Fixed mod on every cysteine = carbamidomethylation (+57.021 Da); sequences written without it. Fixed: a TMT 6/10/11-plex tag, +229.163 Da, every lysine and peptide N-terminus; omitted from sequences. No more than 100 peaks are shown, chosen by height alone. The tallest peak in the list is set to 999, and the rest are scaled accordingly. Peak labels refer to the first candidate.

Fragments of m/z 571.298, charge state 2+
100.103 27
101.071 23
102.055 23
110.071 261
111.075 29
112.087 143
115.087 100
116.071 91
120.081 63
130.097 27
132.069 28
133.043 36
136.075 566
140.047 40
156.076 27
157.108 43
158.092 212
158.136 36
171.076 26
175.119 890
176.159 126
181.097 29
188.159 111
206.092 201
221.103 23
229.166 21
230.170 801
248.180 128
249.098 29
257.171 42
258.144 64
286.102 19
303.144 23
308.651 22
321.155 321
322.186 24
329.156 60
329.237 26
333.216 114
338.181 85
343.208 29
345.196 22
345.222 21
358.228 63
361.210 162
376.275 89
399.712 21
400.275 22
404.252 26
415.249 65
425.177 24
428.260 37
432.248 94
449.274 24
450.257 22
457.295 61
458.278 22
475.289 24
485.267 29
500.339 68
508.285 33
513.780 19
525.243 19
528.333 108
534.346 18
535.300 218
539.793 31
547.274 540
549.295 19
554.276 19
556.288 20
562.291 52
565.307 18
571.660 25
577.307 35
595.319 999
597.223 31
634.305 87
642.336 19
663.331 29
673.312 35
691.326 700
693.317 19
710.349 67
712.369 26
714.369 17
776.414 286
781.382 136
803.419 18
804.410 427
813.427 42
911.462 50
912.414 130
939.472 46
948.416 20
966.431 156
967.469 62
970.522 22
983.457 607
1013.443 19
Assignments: 595.319 -> y5, 175.119 -> y1, 230.170 -> intact tag, 691.326 -> b5, 136.075 -> Imm-Y, 547.274 -> b3, 804.410 -> b6, 321.155 -> y2-NH3, 776.414 -> a6, 158.092 -> y1-NH3, 361.210 -> b1, 112.087 -> Imm-R-NH3, 781.382 -> y7, 333.216 -> a1, 432.248 -> b2, 634.305 -> b4, 338.181 -> y2, 710.349 -> y6, 258.144 -> SGI internal, 967.469 -> b7, 562.291 -> precursor-H2O^2, 157.108 -> y1-H2O, 673.312 -> b5-H2O, 577.307 -> y5-H2O, 508.285 -> y4, 663.331 -> a5, 404.252 -> a2, 693.317 -> y6-NH3
Peptide: MADSGIYR
Est. probability: 99%
Molecular formula: C46[13C]4H81N12[15N]O15S; Calculated mass: 1140.5800 Da; Explained intensity: 63%; Bond coverage: 7 of 7; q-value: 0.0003; Protein match: Uncharacterized protein (NEMVEDRAFT_v1g201669, A7RSY3); Residues: 249-256; Taxon: Nematostella vectensis; Measured neutral mass: 1140.581 Da

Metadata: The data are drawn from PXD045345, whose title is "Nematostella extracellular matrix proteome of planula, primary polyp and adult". The sample analysed here came from Nematostella vectensis. The sample: material: decellularized mesoglea (extracellular matrix). The enzyme used for digestion was trypsin. Data were collected on Q Exactive.